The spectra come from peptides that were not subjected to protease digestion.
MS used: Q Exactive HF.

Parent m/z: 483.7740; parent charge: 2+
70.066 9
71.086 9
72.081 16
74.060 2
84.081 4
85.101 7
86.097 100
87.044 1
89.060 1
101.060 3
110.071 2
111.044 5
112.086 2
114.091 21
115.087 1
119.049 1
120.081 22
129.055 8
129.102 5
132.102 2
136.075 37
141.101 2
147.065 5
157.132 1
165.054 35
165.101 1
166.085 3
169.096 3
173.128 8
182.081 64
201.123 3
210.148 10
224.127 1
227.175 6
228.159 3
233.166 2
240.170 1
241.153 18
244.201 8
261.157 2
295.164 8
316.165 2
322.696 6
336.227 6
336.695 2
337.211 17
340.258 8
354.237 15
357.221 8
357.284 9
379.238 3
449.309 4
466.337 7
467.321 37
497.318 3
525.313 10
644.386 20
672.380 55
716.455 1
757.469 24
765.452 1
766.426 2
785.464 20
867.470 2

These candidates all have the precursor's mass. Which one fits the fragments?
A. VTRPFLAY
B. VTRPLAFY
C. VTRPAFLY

Best fit: C
Matching b and y ions: 6 for A, 6 for B and 10 for C.

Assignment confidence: almost certain
Matched peaks: 70.066 immonium P | 72.081 immonium V | 74.060 immonium T | 86.097 immonium L/I | 112.086 immonium R-NH3 | 120.081 immonium F | 136.075 immonium Y | 141.101 int PA-CO | 169.096 int PA | 173.128 a2 | 182.081 y1 | 201.123 b2 | 233.166 int FL-CO | 261.157 int FL | 295.164 y2 | 316.165 int PAF | 336.695 b6²⁺ | 357.221 b3 | 497.318 a5 | 525.313 b5 | 644.386 a6 | 672.380 b6 | 757.469 a7 | 766.426 y6 | 785.464 b7 | 867.470 y7